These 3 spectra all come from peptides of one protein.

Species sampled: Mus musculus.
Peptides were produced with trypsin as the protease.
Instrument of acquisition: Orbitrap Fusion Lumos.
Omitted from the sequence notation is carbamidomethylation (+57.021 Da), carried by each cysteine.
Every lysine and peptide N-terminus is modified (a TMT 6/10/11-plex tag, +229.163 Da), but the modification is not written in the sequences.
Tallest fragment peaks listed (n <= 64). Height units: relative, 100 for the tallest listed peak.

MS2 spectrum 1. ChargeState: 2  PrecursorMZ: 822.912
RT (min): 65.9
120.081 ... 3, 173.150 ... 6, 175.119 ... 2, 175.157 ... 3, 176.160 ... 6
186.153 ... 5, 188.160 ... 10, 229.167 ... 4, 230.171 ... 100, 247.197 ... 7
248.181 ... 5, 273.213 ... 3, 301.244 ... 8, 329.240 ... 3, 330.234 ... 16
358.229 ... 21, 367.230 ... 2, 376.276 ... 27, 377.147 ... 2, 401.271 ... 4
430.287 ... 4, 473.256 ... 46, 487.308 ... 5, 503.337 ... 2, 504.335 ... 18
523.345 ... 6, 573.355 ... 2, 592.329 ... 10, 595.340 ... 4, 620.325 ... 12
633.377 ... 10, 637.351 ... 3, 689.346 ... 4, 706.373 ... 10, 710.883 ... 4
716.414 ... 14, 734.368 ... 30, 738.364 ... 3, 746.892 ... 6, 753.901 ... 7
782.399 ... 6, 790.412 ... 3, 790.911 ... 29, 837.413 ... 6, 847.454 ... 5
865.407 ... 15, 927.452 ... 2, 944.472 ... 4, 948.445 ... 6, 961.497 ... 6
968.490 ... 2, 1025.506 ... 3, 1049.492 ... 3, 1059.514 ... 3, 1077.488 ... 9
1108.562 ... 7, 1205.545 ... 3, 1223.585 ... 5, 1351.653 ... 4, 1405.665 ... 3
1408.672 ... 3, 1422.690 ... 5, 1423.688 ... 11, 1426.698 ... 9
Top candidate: QDFNMM[Oxidation]EQK
Chance of being right: 0.98
Interpreted peaks:
120.081 ... 3 <imm. F>, 173.150 ... 6 <unknown>, 175.119 ... 2 <unknown>, 175.157 ... 3 <unknown>, 176.160 ... 6 <unknown>
186.153 ... 5 <unknown>, 188.160 ... 10 <unknown>, 229.167 ... 4 <unknown>, 230.171 ... 100 <tag ion>, 247.197 ... 7 <unknown>
248.181 ... 5 <unknown>, 273.213 ... 3 <unknown>, 301.244 ... 8 <unknown>, 329.240 ... 3 <unknown>, 330.234 ... 16 <a1>
358.229 ... 21 <b1>, 367.230 ... 2 <unknown>, 376.276 ... 27 <y1>, 377.147 ... 2 <DFN internal>, 401.271 ... 4 <unknown>
430.287 ... 4 <unknown>, 473.256 ... 46 <b2>, 487.308 ... 5 <y2-NH3>, 503.337 ... 2 <unknown>, 504.335 ... 18 <y2>
523.345 ... 6 <unknown>, 573.355 ... 2 <unknown>, 592.329 ... 10 <a3>, 595.340 ... 4 <unknown>, 620.325 ... 12 <b3>
633.377 ... 10 <y3>, 637.351 ... 3 <unknown>, 689.346 ... 4 <unknown>, 706.373 ... 10 <a4>, 710.883 ... 4 <unknown>
716.414 ... 14 <y4-CH4SO>, 734.368 ... 30 <b4>, 738.364 ... 3 <unknown>, 746.892 ... 6 <unknown>, 753.901 ... 7 <unknown>
782.399 ... 6 <unknown>, 790.412 ... 3 <unknown>, 790.911 ... 29 <precursor-CH4SO++>, 837.413 ... 6 <a5>, 847.454 ... 5 <y5-CH4SO>
865.407 ... 15 <b5>, 927.452 ... 2 <unknown>, 944.472 ... 4 <unknown>, 948.445 ... 6 <b6-CH4SO>, 961.497 ... 6 <y6-CH4SO>
968.490 ... 2 <unknown>, 1025.506 ... 3 <y6>, 1049.492 ... 3 <unknown>, 1059.514 ... 3 <unknown>, 1077.488 ... 9 <b7-CH4SO>
1108.562 ... 7 <y7-CH4SO>, 1205.545 ... 3 <b8-CH4SO>, 1223.585 ... 5 <unknown>, 1351.653 ... 4 <unknown>, 1405.665 ... 3 <unknown>
1408.672 ... 3 <unknown>, 1422.690 ... 5 <unknown>, 1423.688 ... 11 <unknown>, 1426.698 ... 9 <unknown>

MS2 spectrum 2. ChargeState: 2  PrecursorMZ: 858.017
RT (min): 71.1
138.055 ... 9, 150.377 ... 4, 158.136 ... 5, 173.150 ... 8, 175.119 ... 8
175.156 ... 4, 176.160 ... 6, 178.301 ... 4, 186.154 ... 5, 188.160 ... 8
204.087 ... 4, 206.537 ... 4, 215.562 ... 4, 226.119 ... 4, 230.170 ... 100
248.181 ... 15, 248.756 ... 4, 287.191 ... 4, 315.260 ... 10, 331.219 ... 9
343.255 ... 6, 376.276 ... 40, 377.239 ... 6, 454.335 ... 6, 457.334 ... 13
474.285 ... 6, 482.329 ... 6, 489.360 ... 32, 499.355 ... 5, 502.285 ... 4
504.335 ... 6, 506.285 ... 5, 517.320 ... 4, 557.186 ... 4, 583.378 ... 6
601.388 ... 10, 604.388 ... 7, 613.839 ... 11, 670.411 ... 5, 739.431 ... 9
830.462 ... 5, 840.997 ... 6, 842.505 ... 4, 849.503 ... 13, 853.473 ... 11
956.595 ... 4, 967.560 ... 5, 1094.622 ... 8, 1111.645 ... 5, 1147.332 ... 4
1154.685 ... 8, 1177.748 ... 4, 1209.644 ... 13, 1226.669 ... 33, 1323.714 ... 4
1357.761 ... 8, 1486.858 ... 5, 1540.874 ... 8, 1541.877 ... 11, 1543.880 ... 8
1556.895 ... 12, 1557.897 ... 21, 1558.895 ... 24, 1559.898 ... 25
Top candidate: IREQNLQDIK
Chance of being right: 0.98
Interpreted peaks:
138.055 ... 9 <unknown>, 150.377 ... 4 <unknown>, 158.136 ... 5 <unknown>, 173.150 ... 8 <unknown>, 175.119 ... 8 <unknown>
175.156 ... 4 <unknown>, 176.160 ... 6 <unknown>, 178.301 ... 4 <unknown>, 186.154 ... 5 <unknown>, 188.160 ... 8 <unknown>
204.087 ... 4 <unknown>, 206.537 ... 4 <unknown>, 215.562 ... 4 <unknown>, 226.119 ... 4 <unknown>, 230.170 ... 100 <tag ion>
248.181 ... 15 <unknown>, 248.756 ... 4 <unknown>, 287.191 ... 4 <unknown>, 315.260 ... 10 <a1>, 331.219 ... 9 <unknown>
343.255 ... 6 <b1>, 376.276 ... 40 <y1>, 377.239 ... 6 <unknown>, 454.335 ... 6 <unknown>, 457.334 ... 13 <unknown>
474.285 ... 6 <unknown>, 482.329 ... 6 <b2-NH3>, 489.360 ... 32 <y2>, 499.355 ... 5 <b2>, 502.285 ... 4 <unknown>
504.335 ... 6 <unknown>, 506.285 ... 5 <unknown>, 517.320 ... 4 <unknown>, 557.186 ... 4 <unknown>, 583.378 ... 6 <unknown>
601.388 ... 10 <unknown>, 604.388 ... 7 <y3>, 613.839 ... 11 <b8++>, 670.411 ... 5 <unknown>, 739.431 ... 9 <b4-NH3>
830.462 ... 5 <unknown>, 840.997 ... 6 <unknown>, 842.505 ... 4 <unknown>, 849.503 ... 13 <precursor-NH3++>, 853.473 ... 11 <b5-NH3>
956.595 ... 4 <unknown>, 967.560 ... 5 <unknown>, 1094.622 ... 8 <b7-NH3>, 1111.645 ... 5 <b7>, 1147.332 ... 4 <unknown>
1154.685 ... 8 <unknown>, 1177.748 ... 4 <unknown>, 1209.644 ... 13 <b8-NH3>, 1226.669 ... 33 <b8>, 1323.714 ... 4 <unknown>
1357.761 ... 8 <unknown>, 1486.858 ... 5 <unknown>, 1540.874 ... 8 <unknown>, 1541.877 ... 11 <unknown>, 1543.880 ... 8 <unknown>
1556.895 ... 12 <unknown>, 1557.897 ... 21 <unknown>, 1558.895 ... 24 <unknown>, 1559.898 ... 25 <unknown>

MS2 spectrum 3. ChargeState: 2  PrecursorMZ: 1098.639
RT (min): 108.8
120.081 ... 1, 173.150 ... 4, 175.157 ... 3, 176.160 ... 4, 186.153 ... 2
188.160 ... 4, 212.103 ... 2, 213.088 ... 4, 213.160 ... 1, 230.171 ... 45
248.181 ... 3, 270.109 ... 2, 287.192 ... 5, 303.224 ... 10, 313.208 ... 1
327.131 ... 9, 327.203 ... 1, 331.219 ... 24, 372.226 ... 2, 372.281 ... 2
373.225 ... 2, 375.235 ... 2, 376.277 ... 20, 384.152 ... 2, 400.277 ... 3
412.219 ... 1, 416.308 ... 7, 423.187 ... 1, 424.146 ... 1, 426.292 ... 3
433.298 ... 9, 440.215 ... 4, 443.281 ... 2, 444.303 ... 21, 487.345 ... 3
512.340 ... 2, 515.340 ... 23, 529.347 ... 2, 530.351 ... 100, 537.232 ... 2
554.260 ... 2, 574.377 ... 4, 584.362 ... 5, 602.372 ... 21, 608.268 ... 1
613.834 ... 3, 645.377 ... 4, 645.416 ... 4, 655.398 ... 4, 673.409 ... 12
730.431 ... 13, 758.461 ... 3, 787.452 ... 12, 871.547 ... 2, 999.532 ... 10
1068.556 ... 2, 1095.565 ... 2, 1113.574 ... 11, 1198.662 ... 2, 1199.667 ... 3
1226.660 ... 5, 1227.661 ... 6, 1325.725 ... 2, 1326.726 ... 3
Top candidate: TLASAGGPDNLVLLDPGK
Chance of being right: 0.99
Interpreted peaks:
120.081 ... 1 <unknown>, 173.150 ... 4 <unknown>, 175.157 ... 3 <unknown>, 176.160 ... 4 <unknown>, 186.153 ... 2 <unknown>
188.160 ... 4 <unknown>, 212.103 ... 2 <GGP internal>, 213.088 ... 4 <PD internal>, 213.160 ... 1 <LV internal>, 230.171 ... 45 <tag ion>
248.181 ... 3 <unknown>, 270.109 ... 2 <GPD internal>, 287.192 ... 5 <unknown>, 303.224 ... 10 <a1>, 313.208 ... 1 <unknown>
327.131 ... 9 <PDN internal>, 327.203 ... 1 <NLV internal>, 331.219 ... 24 <b1>, 372.226 ... 2 <unknown>, 372.281 ... 2 <unknown>
373.225 ... 2 <unknown>, 375.235 ... 2 <unknown>, 376.277 ... 20 <y1>, 384.152 ... 2 <GPDN internal>, 400.277 ... 3 <unknown>
412.219 ... 1 <unknown>, 416.308 ... 7 <a2>, 423.187 ... 1 <unknown>, 424.146 ... 1 <unknown>, 426.292 ... 3 <b2-H2O>
433.298 ... 9 <y2>, 440.215 ... 4 <PDNL internal>, 443.281 ... 2 <unknown>, 444.303 ... 21 <b2>, 487.345 ... 3 <a3>
512.340 ... 2 <y3-H2O>, 515.340 ... 23 <b3>, 529.347 ... 2 <unknown>, 530.351 ... 100 <y3>, 537.232 ... 2 <unknown>
554.260 ... 2 <unknown>, 574.377 ... 4 <a4>, 584.362 ... 5 <b4-H2O>, 602.372 ... 21 <b4>, 608.268 ... 1 <unknown>
613.834 ... 3 <unknown>, 645.377 ... 4 <y4>, 645.416 ... 4 <a5>, 655.398 ... 4 <b5-H2O>, 673.409 ... 12 <b5>
730.431 ... 13 <b6>, 758.461 ... 3 <y5>, 787.452 ... 12 <b7>, 871.547 ... 2 <y6>, 999.532 ... 10 <b9>
1068.556 ... 2 <unknown>, 1095.565 ... 2 <b10-H2O>, 1113.574 ... 11 <b10>, 1198.662 ... 2 <a11>, 1199.667 ... 3 <a11 isotope>
1226.660 ... 5 <b11>, 1227.661 ... 6 <b11 isotope>, 1325.725 ... 2 <b12>, 1326.726 ... 3 <unknown>

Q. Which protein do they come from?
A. Alpha-adducin (Add1, Q9QYC0).

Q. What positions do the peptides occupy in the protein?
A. QDFNMMEQK (47-55), TLASAGGPDNLVLLDPGK (331-348), IREQNLQDIK (506-515).

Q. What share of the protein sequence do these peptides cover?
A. Coverage by residue: 37 of 735 (5%).